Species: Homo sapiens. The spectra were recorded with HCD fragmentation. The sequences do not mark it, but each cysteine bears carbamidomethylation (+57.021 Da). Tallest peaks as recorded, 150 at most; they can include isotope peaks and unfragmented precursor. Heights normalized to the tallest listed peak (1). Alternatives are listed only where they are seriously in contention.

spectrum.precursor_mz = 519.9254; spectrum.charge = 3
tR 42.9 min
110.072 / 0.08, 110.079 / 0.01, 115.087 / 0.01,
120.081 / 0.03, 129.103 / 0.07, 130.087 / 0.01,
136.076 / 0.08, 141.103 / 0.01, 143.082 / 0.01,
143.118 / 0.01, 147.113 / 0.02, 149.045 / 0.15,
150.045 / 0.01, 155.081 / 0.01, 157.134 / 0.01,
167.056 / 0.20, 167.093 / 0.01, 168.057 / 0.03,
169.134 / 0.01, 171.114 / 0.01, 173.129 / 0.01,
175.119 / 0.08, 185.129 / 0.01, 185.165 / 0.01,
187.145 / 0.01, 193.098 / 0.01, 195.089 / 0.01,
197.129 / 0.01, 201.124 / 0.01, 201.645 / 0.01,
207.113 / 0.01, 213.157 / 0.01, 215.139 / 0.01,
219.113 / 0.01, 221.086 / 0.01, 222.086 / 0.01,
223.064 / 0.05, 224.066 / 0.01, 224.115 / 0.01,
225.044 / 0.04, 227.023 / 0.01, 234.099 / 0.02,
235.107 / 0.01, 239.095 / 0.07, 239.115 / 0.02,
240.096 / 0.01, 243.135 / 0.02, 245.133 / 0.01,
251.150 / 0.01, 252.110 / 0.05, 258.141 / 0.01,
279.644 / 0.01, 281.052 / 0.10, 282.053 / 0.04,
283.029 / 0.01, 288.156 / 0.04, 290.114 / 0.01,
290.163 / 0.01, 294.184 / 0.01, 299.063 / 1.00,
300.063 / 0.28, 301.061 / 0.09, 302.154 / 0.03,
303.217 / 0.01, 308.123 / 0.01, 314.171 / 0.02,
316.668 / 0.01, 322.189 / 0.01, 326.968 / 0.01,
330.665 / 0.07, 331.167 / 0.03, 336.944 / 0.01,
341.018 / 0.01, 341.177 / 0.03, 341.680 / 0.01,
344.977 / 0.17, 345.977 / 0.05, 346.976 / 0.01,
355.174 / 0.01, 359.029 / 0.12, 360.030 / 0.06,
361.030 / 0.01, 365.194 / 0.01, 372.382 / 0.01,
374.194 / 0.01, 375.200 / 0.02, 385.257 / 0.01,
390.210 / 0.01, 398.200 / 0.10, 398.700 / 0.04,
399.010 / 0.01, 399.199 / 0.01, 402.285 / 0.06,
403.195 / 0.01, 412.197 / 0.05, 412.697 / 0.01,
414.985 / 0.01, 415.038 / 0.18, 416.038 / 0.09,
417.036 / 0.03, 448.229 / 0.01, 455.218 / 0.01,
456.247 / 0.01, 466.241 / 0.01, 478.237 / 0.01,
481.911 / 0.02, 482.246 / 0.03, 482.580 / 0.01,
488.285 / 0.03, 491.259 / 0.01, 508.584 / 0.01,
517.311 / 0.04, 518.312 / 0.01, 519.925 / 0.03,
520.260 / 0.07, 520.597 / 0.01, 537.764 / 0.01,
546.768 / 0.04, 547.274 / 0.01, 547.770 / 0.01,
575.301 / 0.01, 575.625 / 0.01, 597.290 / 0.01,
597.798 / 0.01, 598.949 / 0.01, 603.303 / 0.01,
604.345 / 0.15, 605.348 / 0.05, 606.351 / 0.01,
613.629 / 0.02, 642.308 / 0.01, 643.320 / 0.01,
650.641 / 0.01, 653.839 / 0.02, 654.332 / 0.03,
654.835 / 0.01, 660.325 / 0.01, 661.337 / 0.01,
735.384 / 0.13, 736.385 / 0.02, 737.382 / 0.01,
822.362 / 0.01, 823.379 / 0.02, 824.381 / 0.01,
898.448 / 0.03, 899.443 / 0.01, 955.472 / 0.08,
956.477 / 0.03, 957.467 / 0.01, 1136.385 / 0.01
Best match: GGHLTHGYMSDVKR
Posterior probability: 0.99
Formula: C66H104N22O20S | Precursor mass error: +1.7 ppm | Cleavages seen: 12 of 13 | Protein match: Serine hydroxymethyltransferase, mitochondrial (SHMT2, P34897) | Residues: 169-182 | Residues the ladder does not order: none
Assigned peaks: 175.12 [y1], 303.22 [y2], 402.29 [y3], 201.65 [y3++], 517.31 [y4], 604.35 [y5], 735.38 [y6], 898.45 [y7], 955.47 [y8], 478.24 [y8++], 546.77 [y9++], 597.29 [y10++], 653.84 [y11++], 481.91 [y12+++], 252.11 [b3], 365.19 [b4], 466.24 [b5], 603.30 [b6], 302.15 [b6++], 660.33 [b7], 330.67 [b7++], 412.20 [b8++], 385.26 [y3-NH3], 537.76 [y9-H2O++], 234.10 [b3-H2O], 448.23 [b5-H2O], 642.31 [b7-H2O], 403.20 [b8-H2O++], 224.12 [a3], 519.93 [precursor+++], 110.07 [immonium H], 136.08 [immonium Y], 331.17 [b7++ 13C], 412.70 [b8++ 13C], 482.25 [y12+++ 13C], 482.58 [y12+++ 13C2], 518.31 [y4 13C], 547.27 [y9++ 13C], 597.80 [y10++ 13C], 605.35 [y5 13C], 606.35 [y5 13C2], 736.39 [y6 13C], 737.38 [y6 13C2], 956.48 [y8 13C]